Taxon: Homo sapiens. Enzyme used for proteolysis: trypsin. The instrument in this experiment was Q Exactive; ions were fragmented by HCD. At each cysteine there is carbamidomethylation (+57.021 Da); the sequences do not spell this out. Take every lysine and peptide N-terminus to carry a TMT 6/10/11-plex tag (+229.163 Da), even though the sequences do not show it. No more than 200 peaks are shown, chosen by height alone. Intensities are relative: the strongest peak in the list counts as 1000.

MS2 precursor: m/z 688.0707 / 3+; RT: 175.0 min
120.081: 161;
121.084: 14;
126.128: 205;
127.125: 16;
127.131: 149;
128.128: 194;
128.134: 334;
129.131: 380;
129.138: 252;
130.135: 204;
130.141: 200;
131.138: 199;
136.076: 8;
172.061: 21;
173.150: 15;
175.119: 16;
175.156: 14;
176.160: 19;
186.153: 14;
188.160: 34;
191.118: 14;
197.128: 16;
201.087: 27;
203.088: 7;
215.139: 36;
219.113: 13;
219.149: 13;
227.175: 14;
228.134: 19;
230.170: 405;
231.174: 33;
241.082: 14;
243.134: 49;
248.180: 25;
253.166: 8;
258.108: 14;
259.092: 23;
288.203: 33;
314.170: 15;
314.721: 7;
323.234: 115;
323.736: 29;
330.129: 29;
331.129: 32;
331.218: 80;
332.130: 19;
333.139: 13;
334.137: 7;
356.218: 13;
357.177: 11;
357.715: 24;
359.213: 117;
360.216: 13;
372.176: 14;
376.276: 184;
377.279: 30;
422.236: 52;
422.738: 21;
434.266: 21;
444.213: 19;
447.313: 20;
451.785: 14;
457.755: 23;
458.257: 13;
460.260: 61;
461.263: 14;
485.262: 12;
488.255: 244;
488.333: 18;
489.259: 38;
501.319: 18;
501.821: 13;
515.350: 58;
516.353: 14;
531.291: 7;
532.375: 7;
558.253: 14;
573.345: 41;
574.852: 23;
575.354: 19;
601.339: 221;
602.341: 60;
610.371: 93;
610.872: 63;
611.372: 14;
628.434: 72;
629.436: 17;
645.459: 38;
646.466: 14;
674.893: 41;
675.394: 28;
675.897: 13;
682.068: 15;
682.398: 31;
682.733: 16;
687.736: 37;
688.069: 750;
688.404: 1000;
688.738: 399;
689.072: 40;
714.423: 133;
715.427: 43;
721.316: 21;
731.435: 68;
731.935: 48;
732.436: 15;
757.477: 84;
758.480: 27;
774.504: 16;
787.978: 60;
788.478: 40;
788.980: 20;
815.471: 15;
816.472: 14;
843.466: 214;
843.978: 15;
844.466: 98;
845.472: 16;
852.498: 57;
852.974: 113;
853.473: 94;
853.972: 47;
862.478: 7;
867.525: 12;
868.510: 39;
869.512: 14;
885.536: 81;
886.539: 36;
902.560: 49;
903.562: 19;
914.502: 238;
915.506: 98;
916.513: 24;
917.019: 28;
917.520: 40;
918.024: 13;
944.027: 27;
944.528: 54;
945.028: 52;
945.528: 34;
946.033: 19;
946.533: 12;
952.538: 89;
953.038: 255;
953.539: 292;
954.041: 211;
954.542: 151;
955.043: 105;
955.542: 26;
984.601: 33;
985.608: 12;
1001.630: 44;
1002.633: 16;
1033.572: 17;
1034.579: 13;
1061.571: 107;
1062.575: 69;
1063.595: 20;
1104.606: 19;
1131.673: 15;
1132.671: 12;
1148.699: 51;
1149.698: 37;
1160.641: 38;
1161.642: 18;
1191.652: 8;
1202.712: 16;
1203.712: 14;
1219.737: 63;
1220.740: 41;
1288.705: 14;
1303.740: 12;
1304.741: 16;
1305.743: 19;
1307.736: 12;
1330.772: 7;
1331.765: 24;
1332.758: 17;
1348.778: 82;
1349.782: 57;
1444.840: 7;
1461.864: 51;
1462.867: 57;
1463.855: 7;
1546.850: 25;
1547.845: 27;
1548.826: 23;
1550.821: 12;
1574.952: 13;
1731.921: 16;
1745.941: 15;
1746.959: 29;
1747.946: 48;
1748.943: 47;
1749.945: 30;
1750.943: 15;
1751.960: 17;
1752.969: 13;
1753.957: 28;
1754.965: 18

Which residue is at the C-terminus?
K (lysine).

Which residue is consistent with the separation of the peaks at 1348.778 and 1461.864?
Gap: 113.086 | Match: leucine or isoleucine (L/I) | Residue mass: 113.084

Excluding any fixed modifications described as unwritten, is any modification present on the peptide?
No, nothing to report.

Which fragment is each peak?
mz,ion
376.276,y1+ +K
532.375,y2+ +R
645.459,y3+ +L
323.234,y3++
774.504,y4+ +E
902.560,y5+ +Q
451.785,y5++
1001.630,y6+ +V
501.319,y6++
1148.699,y7+ +F
574.852,y7++
1219.737,y8+ +A
610.371,y8++
1348.778,y9+ +E
674.893,y9++
1461.864,y10+ +I
731.435,y10++
1574.952,y11+ +I
787.978,y11++
852.498,y12++ +E
359.213,b1+ +E
488.255,b2+ +E
601.339,b3+ +I
714.423,b4+ +I
843.466,b5+ +E
914.502,b6+ +A
1061.571,b7+ +F
1160.641,b8+ +V
1288.705,b9+ +Q
515.350,y2-NH3+
628.434,y3-NH3+
314.721,y3-NH3++
757.477,y4-NH3+
885.536,y5-NH3+
984.601,y6-NH3+
1131.673,y7-NH3+
1202.712,y8-NH3+
1330.772,y9-H2O+
1444.840,y10-NH3+
331.218,a1+
460.260,a2+
573.345,a3+
815.471,a5+
1033.572,a7+
682.068,parent-H2O+++
682.398,parent-NH3+++
688.069,parent+++
191.118,int(AF-CO)
201.087,int(EA)
215.139,int(EI-CO)
219.113,int(AF)
227.175,int(II)
228.134,int(VQ)
243.134,int(EI)
258.108,int(QE)
314.170,int(IEA)
356.218,int(EII)
357.177,int(VQE)
485.262,int(EIIE)
120.081,immonium F
230.170,whole tag
126.128,tag reporter
127.125,tag reporter
127.131,tag reporter
128.128,tag reporter
128.134,tag reporter
129.131,tag reporter
129.138,tag reporter
130.135,tag reporter
130.141,tag reporter
131.138,tag reporter
121.084,immonium F iso1
231.174,whole tag iso1
323.736,y3++ iso1
360.216,b1+ iso1
377.279,y1+ iso1
461.263,a2+ iso1
489.259,b2+ iso1
501.821,y6++ iso1
516.353,y2-NH3+ iso1
575.354,y7++ iso1
602.341,b3+ iso1
610.872,y8++ iso1
611.372,y8++ iso2
629.436,y3-NH3+ iso1
646.466,y3+ iso1
675.394,y9++ iso1
675.897,y9++ iso2
682.733,parent-NH3+++ iso1
688.404,parent+++ iso1
688.738,parent+++ iso2
689.072,parent+++ iso3
715.427,b4+ iso1
731.935,y10++ iso1
732.436,y10++ iso2
758.480,y4-NH3+ iso1
788.478,y11++ iso1
788.980,y11++ iso2
816.472,a5+ iso1
844.466,b5+ iso1
845.472,b5+ iso2
886.539,y5-NH3+ iso1
903.562,y5+ iso1
915.506,b6+ iso1
916.513,b6+ iso2
985.608,y6-NH3+ iso1
1002.633,y6+ iso1
1034.579,a7+ iso1
1062.575,b7+ iso1
1132.671,y7-NH3+ iso1
1149.698,y7+ iso1
1161.642,b8+ iso1
1203.712,y8-NH3+ iso1
1220.740,y8+ iso1
1349.782,y9+ iso1
1462.867,y10+ iso1

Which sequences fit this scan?
EEIIEAFVQELRK
Estimated probability: 99%

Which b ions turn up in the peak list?
b1, b2, b3, b4, b5, b6, b7, b8 and b9.

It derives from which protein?
Vasodilator-stimulated phosphoprotein (VASP, P50552), residues 364 to 376.

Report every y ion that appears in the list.
y1, y2, y3, y4, y5, y6, y7, y8, y9, y10, y11 and y12.